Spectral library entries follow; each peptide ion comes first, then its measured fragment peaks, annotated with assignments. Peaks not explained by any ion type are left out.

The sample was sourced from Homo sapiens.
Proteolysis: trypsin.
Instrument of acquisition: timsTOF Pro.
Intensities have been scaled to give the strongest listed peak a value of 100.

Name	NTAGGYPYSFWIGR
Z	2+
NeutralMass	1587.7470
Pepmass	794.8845
mass/charge | Height [%] | Annotation
----- | ----- | -----
216.102 | 10 | b2
269.126 | 6 | b3-H2O
345.228 | 5 | y3
384.153 | 8 | b5-NH3
401.180 | 4 | b5
513.266 | 9 | y8²⁺
531.305 | 14 | y4
536.247 | 15 | a6
546.234 | 13 | b6-H2O
547.217 | 16 | b6-NH3
564.243 | 13 | b6
594.790 | 3 | y9²⁺
678.371 | 9 | y5
687.341 | 5 | y12²⁺
765.405 | 16 | y6
785.874 | 8 | prec-H2O²⁺
928.467 | 11 | y7
1025.518 | 100 | y8
1188.582 | 5 | y9
1245.598 | 4 | y10
1302.630 | 21 | y11
1373.657 | 10 | y12
Estimated probability: 99%

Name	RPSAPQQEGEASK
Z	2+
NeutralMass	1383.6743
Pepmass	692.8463
mass/charge | Height [%] | Annotation
----- | ----- | -----
234.146 | 23 | y2
384.238 | 16 | a4
412.227 | 52 | b4
491.244 | 55 | y5
540.758 | 33 | b10²⁺
576.279 | 25 | b11²⁺
609.345 | 16 | a6
620.293 | 43 | y6
637.343 | 70 | b6
683.845 | 61 | prec-H2O²⁺
684.335 | 100 | prec-NH3²⁺
737.408 | 30 | a7
748.361 | 23 | y7
765.391 | 35 | b7
934.448 | 16 | b9-NH3
973.458 | 36 | y9
1080.503 | 79 | b10
1151.541 | 33 | b11
1238.572 | 35 | b12
Estimated probability: 99%

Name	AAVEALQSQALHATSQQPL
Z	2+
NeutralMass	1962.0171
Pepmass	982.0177
mass/charge | Height [%] | Annotation
----- | ----- | -----
229.156 | 66 | y2
339.201 | 14 | y3-H2O
340.188 | 14 | y3-NH3
357.216 | 59 | y3
371.193 | 41 | b4
442.231 | 41 | b5
485.273 | 13 | y4
527.320 | 13 | a6
555.319 | 100 | b6
572.304 | 29 | y5
655.382 | 13 | a7
673.354 | 26 | y6
683.376 | 88 | b7
770.401 | 18 | b8
794.899 | 19 | b16-H2O²⁺
803.911 | 15 | b16²⁺
867.939 | 89 | b17²⁺
881.451 | 20 | y8
969.495 | 19 | b10
973.019 | 17 | prec-H2O²⁺
973.503 | 28 | prec-NH3²⁺
1082.592 | 22 | b11
1219.636 | 32 | b12
1280.660 | 17 | y12
1281.673 | 23 | y12 iso1
1391.737 | 27 | b14
1408.732 | 14 | y13
Estimated probability: 99%